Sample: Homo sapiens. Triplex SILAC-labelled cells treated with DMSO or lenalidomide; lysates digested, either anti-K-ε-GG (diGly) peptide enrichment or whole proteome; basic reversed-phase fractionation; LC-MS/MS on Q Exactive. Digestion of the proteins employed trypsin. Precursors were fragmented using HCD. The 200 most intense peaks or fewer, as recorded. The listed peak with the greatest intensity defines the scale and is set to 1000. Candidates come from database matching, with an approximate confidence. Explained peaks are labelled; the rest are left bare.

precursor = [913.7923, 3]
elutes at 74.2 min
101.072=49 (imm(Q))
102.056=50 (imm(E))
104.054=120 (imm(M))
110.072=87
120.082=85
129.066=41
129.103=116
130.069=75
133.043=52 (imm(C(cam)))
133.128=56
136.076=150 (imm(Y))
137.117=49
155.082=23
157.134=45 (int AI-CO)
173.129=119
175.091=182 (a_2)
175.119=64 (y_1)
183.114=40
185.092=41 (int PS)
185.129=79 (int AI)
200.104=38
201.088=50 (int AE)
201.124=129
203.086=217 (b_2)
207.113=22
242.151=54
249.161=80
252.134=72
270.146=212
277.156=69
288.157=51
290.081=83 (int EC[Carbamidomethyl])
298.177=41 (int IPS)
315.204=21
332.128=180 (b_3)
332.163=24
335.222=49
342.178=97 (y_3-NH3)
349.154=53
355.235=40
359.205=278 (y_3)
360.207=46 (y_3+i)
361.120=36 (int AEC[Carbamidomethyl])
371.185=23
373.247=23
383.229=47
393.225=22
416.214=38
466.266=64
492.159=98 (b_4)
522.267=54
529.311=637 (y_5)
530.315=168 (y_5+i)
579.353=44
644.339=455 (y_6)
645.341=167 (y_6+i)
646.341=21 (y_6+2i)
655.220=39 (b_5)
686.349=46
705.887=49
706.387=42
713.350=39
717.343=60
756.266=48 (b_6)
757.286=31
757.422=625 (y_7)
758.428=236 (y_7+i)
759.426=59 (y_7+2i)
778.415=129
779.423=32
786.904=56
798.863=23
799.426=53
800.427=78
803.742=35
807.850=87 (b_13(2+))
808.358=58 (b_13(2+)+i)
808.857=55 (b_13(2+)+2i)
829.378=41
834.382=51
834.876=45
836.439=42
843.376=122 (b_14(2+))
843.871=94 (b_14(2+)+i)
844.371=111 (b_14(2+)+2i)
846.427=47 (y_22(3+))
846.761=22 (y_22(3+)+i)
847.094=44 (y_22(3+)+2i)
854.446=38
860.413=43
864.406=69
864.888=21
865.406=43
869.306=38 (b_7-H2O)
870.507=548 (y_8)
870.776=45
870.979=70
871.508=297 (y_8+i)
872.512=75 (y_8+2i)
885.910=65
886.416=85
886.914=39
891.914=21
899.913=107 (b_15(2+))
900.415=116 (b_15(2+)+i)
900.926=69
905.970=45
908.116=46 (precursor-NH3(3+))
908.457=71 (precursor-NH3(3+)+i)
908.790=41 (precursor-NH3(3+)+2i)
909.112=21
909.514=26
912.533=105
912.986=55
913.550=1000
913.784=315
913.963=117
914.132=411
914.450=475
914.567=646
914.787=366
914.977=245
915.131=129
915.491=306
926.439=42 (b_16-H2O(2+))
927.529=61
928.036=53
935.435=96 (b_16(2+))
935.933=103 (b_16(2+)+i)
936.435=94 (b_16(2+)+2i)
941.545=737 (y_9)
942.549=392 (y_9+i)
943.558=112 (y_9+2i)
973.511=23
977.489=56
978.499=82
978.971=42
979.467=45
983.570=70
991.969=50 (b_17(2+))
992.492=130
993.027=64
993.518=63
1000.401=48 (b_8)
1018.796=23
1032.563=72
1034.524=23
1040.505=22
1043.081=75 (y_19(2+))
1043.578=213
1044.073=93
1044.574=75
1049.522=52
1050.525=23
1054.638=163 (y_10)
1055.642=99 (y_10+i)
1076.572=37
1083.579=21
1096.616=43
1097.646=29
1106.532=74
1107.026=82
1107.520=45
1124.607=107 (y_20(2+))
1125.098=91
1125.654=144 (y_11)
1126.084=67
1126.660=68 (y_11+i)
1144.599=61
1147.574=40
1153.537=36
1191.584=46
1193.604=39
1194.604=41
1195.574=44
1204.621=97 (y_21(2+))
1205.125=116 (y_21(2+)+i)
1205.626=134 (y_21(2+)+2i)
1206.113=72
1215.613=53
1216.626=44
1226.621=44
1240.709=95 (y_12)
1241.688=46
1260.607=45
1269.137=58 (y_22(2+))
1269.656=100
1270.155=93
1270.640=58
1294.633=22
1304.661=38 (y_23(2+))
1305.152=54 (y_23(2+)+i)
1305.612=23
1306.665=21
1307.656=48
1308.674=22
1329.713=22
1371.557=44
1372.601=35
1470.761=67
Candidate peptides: {"MAEC[Carbamidomethyl]YTMLKQDKDAIAILDGIPSR": "almost certain"}
Monoisotopic mass: 2738.3441 Da | Explained intensity: 47% | Bond coverage: 17 of 23 | Neutral mass: 2738.355 Da | Order not shown by the fragments: M7-L8, K9-K12, G20-I21, P22-S23